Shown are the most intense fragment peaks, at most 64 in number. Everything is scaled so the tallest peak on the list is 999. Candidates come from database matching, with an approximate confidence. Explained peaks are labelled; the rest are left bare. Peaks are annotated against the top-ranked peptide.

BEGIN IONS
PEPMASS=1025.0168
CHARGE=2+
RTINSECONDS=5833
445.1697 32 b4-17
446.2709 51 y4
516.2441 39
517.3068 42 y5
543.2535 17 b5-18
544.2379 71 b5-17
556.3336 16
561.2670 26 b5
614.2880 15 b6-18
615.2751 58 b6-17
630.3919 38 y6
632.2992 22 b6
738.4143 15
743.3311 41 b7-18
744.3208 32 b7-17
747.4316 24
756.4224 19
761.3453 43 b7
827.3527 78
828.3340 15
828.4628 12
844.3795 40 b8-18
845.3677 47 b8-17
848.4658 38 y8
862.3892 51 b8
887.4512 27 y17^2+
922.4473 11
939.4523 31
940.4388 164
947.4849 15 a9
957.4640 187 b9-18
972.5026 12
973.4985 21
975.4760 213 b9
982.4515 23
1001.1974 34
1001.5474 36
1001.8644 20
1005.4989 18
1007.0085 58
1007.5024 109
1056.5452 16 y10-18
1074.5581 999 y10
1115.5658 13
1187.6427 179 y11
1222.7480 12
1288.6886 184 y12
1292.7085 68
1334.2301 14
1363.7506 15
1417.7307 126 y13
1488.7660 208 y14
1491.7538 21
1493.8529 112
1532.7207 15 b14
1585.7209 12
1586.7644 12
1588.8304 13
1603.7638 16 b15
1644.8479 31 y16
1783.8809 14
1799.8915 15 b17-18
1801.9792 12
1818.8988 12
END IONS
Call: QFEGVAETLPESMLATLGR (confidence 99%)
Molecular formula: C89H145N23O30S; Matched intensity: 73%; Cleavages seen: 11 of 18; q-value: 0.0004; Stretches of unproven order: Q1-F2, G4-V5, P10-E11, S12-M13, T16-R19

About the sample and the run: The digest was prepared with trypsin. Fragmentation by CID; spectra measured on LTQ Orbitrap Velos.